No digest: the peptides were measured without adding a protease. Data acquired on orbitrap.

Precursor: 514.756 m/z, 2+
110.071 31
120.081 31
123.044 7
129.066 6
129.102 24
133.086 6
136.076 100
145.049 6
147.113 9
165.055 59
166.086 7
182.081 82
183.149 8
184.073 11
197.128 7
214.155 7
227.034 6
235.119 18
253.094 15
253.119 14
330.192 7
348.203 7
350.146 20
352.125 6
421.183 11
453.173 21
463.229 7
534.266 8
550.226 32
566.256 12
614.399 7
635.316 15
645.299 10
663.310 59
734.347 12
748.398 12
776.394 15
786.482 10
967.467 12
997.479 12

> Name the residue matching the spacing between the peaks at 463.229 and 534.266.
Gap of 71.037 observed, consistent with residue mass 71.037 for alanine (A).

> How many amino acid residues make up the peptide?
Residue count: 9.

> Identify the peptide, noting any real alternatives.
LPHDAELAY
Assignment confidence: 99%
Other contenders: none found

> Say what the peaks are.
  110.071 imm H
  136.076 imm Y
  182.081 y1
  183.149 a2
  235.119 int. PH
  253.094 int. HD
  253.119 y2
  330.192 b3-H2O
  348.203 b3
  350.146 int. PHD
  421.183 int. PHDA
  453.173 int. HDAE
  463.229 b4
  534.266 b5
  550.226 int. PHDAE
  635.316 a6
  645.299 b6-H2O
  663.310 b6
  748.398 a7
  776.394 b7

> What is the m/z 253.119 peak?
The ion y2 gives the peak at m/z 253.119; it corresponds to the last 2 residues (AY), charge 1+.

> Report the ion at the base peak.
m/z 136.076 is assigned as imm Y, that is, the immonium ion of tyrosine.